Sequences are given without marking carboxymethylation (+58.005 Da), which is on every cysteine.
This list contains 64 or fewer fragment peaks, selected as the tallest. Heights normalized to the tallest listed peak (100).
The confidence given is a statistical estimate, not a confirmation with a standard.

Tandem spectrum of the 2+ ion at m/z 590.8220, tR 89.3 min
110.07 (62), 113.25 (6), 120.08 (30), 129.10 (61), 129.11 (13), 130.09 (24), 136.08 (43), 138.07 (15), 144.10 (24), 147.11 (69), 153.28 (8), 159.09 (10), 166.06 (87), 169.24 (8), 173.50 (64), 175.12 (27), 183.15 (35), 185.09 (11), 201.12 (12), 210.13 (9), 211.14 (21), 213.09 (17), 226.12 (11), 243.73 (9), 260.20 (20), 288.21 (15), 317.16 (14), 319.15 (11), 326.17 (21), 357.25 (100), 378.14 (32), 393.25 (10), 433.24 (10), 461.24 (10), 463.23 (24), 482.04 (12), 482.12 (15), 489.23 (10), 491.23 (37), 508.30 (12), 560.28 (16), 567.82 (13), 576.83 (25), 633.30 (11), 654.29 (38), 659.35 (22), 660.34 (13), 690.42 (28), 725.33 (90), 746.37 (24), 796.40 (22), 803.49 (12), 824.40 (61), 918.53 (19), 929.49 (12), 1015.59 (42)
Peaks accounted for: 147.11 y1; 260.20 y2; 357.25 y3; 690.42 y6; 803.49 y7; 918.53 y8; 1015.59 y9; 508.30 y9++; 166.06 b1; 378.14 b3; 491.23 b4; 654.29 b5; 725.33 b6; 824.40 b7; 129.10 y1-H2O; 130.09 y1-NH3; 138.07 a1; 796.40 a7; 183.15 internal PI-CO; 185.09 internal PD-CO; 211.14 internal PI; 213.09 internal PD; 326.17 internal PDI; 489.23 internal PDIY; 560.28 internal PDIYA; 659.35 internal PDIYAV; 110.07 immonium H; 136.08 immonium Y
ID: [Formyl]-HPDIYAVPIK
Conf.: good, 90%
Formula: C56H85N13O15
Theoretical neutral mass: 1179.6288 Da
Error: +0.5 ppm
Explained intensity: 70%
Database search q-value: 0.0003
Species: Homo sapiens
Neutral mass: 1179.629 Da
Stretches of unproven order: none

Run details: The sample comes from Homo sapiens. The sample was digested using trypsin. Instrument | Orbitrap Fusion.